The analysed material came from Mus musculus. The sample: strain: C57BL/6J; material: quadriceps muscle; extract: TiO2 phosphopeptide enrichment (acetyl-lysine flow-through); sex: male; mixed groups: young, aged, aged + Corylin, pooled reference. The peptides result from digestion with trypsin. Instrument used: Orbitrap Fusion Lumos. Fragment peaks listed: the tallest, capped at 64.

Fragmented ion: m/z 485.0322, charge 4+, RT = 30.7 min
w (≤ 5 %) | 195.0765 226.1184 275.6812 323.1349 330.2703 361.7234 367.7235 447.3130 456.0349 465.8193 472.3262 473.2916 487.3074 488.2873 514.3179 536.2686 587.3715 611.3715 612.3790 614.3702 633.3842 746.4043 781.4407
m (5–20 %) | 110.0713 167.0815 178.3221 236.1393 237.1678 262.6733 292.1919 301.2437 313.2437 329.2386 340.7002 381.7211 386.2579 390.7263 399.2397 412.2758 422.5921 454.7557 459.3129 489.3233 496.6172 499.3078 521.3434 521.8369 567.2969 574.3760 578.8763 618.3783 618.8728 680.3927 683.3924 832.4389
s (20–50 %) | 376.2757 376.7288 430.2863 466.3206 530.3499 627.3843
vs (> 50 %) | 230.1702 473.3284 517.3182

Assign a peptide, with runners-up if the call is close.
[+229.1629]-VTSPS[+79.9663]PQK[+229.1629]TPK[+229.1629]
Reliability: 95%
Alternative assignments: n/a

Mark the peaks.
y1 = 376.2757, y2 = 473.3284, y2²⁺ = 237.1678, y3 = 574.3760, y4²⁺ = 466.3206, y5²⁺ = 530.3499, y6²⁺ = 578.8763, b1 = 329.2386, b2 = 430.2863, b3 = 517.3182, b4 = 614.3702, y5-H2O²⁺ = 521.3434, y5-NH3²⁺ = 521.8369, b2-H2O = 412.2758, b3-H2O = 499.3078, b5-H3PO4 = 683.3924, b8-H3PO4²⁺ = 633.3842, a1 = 301.2437, a3 = 489.3233, internal PQ = 226.1184, internal K[+229.1629]T = 459.3129, internal QK[+229.1629]T = 587.3715, intact tag = 230.1702

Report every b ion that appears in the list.
b1, b2, b3 and b4.

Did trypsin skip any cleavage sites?
Cleavage was missed after K8, for a total of 1.

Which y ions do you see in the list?
y1, y2, y3, y4, y5 and y6.

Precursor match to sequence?
Calculation gives m/z 485.0324, hence an error of -0.3 ppm.